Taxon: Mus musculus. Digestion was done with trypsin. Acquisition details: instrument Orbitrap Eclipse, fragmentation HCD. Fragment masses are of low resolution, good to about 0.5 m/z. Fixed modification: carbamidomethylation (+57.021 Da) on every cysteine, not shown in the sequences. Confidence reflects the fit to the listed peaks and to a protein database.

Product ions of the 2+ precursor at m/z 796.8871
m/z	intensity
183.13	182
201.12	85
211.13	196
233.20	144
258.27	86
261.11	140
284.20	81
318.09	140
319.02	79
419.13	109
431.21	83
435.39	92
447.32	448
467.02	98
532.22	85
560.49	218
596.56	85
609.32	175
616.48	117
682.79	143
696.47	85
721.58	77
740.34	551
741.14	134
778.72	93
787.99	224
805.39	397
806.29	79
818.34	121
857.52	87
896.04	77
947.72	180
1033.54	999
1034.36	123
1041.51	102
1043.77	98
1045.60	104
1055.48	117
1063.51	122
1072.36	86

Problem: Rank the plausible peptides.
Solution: IPYGEPMPVGFEEK - 0.99

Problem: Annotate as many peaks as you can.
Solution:
* 609.32 = y5
* 805.39 = y7
* 1033.54 = y9
* 740.34 = y13(2+)
* 211.13 = b2
* 431.21 = b4
* 1041.51 = b10
* 183.13 = a2
* 532.22 = a5
* 787.99 = parent-H2O(2+)
* 806.29 = y7 iso1
* 1034.36 = y9 iso1

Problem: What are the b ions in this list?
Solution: b2, b4 and b10.

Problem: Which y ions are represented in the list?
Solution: y5, y7, y9 and y13.

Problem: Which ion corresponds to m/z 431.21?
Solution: m/z 431.21 represents b4, namely the first 4 residues (IPYG), charge 1+.

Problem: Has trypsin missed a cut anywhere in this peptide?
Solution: Zero missed sites.